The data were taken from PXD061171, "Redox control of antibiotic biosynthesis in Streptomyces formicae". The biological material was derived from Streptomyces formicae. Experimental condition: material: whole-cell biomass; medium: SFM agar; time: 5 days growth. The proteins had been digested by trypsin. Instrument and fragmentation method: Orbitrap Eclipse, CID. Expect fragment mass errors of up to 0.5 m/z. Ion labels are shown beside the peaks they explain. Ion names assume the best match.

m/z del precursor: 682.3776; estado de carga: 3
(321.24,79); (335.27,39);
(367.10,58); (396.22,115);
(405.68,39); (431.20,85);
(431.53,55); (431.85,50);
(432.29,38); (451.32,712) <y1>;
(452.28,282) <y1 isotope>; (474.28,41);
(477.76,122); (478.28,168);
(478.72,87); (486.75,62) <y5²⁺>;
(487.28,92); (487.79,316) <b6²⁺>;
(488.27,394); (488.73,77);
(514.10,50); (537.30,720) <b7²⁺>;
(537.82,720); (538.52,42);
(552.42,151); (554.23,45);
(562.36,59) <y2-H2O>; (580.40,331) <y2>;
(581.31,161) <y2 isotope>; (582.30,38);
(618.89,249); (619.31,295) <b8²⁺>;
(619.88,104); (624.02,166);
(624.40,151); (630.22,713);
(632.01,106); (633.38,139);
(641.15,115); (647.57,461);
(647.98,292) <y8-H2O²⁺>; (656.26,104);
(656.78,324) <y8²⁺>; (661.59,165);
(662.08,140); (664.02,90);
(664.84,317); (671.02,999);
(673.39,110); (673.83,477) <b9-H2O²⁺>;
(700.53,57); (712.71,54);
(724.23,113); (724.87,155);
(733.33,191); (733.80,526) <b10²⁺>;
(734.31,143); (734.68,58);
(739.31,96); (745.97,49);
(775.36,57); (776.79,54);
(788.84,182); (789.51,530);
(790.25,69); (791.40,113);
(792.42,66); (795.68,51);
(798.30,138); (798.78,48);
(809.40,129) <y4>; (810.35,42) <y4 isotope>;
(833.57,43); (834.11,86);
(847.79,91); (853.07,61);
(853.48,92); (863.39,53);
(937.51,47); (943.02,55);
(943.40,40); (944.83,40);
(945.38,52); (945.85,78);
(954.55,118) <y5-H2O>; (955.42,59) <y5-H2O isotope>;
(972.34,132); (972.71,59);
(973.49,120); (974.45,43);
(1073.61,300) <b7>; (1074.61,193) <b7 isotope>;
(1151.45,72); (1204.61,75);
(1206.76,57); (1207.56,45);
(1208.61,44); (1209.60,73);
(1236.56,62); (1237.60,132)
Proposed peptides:
1. (tmtpro)-NQGEQLVYQTEK(tmtpro) (0.99)
PTMs: a TMTpro tag on the N-terminus and a TMTpro tag on K12; Chemical formula: C77[13C]14H147N19[15N]4O29; Precursor mass error: +1.2 ppm; Share of listed intensity explained: 34%; Bonds covered: 6 of 11; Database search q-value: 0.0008; From protein: Chaperone protein DnaK (dnaK, A0A291QBS4); Position in protein: 508-519; Precursor neutral mass: 2044.111 Da; Residues the ladder does not order: N1-E4, Q5-L6, Q9-T10